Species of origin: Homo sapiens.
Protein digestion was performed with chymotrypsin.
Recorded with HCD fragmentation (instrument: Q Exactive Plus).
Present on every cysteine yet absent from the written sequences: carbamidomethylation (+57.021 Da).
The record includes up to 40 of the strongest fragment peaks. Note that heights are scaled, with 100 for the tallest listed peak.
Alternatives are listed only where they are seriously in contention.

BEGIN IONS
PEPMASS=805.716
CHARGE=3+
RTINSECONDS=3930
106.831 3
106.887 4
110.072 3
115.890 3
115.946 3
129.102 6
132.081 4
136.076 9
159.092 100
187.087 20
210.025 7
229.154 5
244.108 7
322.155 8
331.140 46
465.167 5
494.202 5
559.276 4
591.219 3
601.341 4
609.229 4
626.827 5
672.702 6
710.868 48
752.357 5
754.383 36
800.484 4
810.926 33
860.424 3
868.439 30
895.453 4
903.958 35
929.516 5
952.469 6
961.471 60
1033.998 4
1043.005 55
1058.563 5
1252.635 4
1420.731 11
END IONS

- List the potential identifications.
  SGWYDADLSPAGHEEAKRGGQAL
Match confidence: near certain
Next best: none found

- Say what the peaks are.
  110.072 is immonium H, 136.076 is immonium Y, 159.092 is immonium W, 244.108 is internal GW, 331.140 is b3, 494.202 is b4, 591.219 is b5-18, 601.341 is y6, 609.229 is b5, 626.827 is y12^2+, 710.868 is y14^2+, 754.383 is y15^2+, 810.926 is y16^2+, 868.439 is y17^2+, 903.958 is y18^2+, 929.516 is y9, 952.469 is y19-18^2+, 961.471 is y19^2+, 1033.998 is y20-18^2+, 1043.005 is y20^2+, 1058.563 is y10, 1252.635 is y12, 1420.731 is y14

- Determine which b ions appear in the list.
  b3, b4 and b5.